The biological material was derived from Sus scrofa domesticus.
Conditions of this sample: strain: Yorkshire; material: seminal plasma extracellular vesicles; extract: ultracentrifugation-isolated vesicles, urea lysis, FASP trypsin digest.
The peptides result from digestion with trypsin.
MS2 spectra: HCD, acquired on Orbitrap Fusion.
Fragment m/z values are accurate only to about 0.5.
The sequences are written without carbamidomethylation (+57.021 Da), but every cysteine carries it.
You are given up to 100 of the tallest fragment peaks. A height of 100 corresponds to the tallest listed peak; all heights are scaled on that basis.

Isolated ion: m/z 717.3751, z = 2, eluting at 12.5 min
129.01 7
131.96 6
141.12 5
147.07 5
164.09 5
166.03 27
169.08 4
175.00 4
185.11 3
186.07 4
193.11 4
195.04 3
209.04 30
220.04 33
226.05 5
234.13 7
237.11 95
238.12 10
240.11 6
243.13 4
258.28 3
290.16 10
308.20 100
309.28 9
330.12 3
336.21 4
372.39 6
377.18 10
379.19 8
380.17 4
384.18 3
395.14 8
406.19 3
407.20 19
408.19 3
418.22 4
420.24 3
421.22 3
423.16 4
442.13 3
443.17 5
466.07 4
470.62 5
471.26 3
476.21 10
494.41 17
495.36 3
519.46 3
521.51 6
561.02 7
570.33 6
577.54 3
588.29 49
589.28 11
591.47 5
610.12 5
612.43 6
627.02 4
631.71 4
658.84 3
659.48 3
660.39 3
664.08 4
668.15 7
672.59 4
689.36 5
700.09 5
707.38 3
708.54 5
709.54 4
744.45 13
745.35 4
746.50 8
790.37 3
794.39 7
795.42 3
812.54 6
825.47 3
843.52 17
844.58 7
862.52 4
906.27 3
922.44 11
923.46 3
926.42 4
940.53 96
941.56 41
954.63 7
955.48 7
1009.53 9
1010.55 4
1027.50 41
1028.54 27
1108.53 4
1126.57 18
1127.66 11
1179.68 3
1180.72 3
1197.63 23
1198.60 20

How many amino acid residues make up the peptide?
The peptide has 15 residues.

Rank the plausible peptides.
1. VHAVSPPGTPAGESK 0.99

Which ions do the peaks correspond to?
y1 147.07
y2 234.13
y4 420.24
y6 588.29
y7 689.36
y9 843.52
y10 940.53
y11 1027.50
y12 1126.57
y13 1197.63
b2 237.11
b3 308.20
b4 407.20
b5 494.41
b6 591.47
y6-H2O 570.33
y9-H2O 825.47
y10-H2O 922.44
y11-H2O 1009.53
y12-H2O 1108.53
y13-H2O 1179.68
b3-H2O 290.16
b5-H2O 476.21
a2 209.04
a4 379.19
b4 iso1 408.19
b5 iso1 495.36
y6 iso1 589.28
y9 iso1 844.58
y10 iso1 941.56
y11 iso1 1028.54
y12 iso1 1127.66
y13 iso1 1198.60

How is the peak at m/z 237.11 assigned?
The peak at m/z 237.11 is assigned to b2, which represents the first 2 residues (VH), charge 1+.